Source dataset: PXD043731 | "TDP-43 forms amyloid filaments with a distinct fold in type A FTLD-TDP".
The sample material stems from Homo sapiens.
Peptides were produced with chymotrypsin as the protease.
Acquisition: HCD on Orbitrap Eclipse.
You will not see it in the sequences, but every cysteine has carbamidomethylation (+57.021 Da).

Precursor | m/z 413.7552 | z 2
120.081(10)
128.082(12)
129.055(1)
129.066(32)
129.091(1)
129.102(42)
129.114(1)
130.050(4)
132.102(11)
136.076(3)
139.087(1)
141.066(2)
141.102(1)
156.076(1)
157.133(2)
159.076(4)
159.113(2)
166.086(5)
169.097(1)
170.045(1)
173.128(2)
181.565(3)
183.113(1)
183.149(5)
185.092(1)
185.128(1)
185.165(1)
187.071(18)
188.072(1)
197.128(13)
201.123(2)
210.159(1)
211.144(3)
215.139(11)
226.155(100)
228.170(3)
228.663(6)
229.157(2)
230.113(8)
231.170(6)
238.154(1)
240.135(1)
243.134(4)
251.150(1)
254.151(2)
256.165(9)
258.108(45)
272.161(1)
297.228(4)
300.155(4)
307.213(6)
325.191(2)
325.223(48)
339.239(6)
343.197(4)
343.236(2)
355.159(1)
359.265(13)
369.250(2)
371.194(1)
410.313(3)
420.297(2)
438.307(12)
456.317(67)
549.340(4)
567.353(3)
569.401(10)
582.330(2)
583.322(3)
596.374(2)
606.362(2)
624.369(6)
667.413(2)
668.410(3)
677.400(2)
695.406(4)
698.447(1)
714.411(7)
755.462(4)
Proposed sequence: AGEIPKVL
Confidence in the match: almost certain, 99%
PTMs: none; Precursor mass error: -0.2 ppm; Share of listed intensity explained: 46%; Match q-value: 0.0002; Source protein: AP-2 complex subunit alpha-2 (AP2A2, O94973); Location: 148-155; Observed mass: 825.496 Da; Order not fixed by the main ion series: none
Ion assignments:
ion	m/z
y1	132.102
y2	231.170
y3	359.265
y4	456.317
y4++	228.663
y5	569.401
y6	698.447
y7	755.462
b2	129.066
b3	258.108
b4	371.194
b7	695.406
y4-H2O	438.307
b7-H2O	677.400
a3	230.113
a4	343.197
a7	667.413
int GEI	300.155
int PKV	325.223
int IPK	339.239